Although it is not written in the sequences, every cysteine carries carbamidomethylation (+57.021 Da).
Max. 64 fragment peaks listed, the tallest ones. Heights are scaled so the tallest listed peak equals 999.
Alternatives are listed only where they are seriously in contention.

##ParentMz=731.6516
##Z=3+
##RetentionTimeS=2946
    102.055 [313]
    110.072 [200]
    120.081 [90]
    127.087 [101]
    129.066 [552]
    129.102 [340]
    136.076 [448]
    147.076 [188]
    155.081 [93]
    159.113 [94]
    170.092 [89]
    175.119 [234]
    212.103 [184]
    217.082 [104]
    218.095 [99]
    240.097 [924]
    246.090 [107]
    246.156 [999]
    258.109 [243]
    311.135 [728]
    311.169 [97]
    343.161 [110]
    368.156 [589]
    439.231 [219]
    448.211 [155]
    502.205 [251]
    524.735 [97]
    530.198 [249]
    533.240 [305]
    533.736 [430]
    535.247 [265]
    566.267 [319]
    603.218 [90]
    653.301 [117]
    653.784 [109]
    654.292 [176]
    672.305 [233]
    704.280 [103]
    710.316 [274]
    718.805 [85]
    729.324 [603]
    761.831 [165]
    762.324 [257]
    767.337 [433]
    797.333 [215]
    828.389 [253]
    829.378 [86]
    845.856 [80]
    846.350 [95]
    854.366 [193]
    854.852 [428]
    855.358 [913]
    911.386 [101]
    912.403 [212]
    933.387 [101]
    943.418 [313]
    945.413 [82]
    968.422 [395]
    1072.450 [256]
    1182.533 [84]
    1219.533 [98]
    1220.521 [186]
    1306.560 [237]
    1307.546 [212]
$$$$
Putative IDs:
1. EQAGVDASESFEDVGHSSDAR [0.99]
Source protein: Cytochrome b5 type B (CYB5B, O43169)
Residues: 68-88
Stretches of unproven order: E1-Q2, A3-V5, S8-E9, S18-D19
Peak annotations: 246.156 (y2); 240.097 (b2-H2O); 311.135 (b3-H2O); 729.324 (y7); 368.156 (b4-H2O); 129.066 (internal-AG); 854.852 (y16^2); 968.422 (y19^2); 943.418 (y9); 102.055 (a1); 535.247 (y5); 1072.450 (y10); 828.389 (y8); 258.109 (b2); 1306.560 (y12); 175.119 (y1); 672.305 (y6); 797.333 (y15^2); 110.072 (imm H); 654.292 (y6-H2O); 761.831 (y14^2); 448.211 (y4); 653.301 (b7-H2O); 343.161 (internal-AGVD); 653.784 (y12^2); 217.082 (internal-SE); 1219.533 (y11); 846.350 (y16-NH3^2); 120.081 (imm F); 845.856 (y16-H2O^2)

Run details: Sample: Homo sapiens. The sample: method: Q Exactive, LC-MS/MS. Fragmented using HCD.